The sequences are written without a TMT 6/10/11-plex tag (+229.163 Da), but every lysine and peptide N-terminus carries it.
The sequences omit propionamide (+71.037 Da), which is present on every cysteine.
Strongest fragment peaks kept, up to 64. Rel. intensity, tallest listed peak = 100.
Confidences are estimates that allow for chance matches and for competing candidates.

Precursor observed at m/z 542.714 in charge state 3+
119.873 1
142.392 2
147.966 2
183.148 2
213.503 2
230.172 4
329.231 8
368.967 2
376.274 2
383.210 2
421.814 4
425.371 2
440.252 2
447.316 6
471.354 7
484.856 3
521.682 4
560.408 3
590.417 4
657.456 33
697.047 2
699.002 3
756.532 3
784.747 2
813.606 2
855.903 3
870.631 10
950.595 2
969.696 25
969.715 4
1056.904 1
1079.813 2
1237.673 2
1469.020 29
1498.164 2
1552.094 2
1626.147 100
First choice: LKGIVPLAK [firm]
Modified residues: only the fixed ones
Intensity explained: 69%
Bond coverage: 5 of 8
From protein: Protein disulfide-isomerase A3 (Pdia3, P27773)
Taxon: Mus musculus
Peak annotations: 230.172 = intact tag, 329.231 = y4^2, 376.274 = y1, 447.316 = y2, 560.408 = y3, 590.417 = b7^2, 657.456 = y4, 756.532 = y5, 870.631 = b4, 969.696 = b5, 1626.147 = prec

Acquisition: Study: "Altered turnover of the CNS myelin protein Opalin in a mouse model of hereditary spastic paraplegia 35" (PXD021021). Taxonomy: Mus musculus. Digestion of the proteins employed trypsin. Instrument used: LTQ Orbitrap Velos. Fragment peaks have been charge-reduced to 1+ wherever their charge could be determined.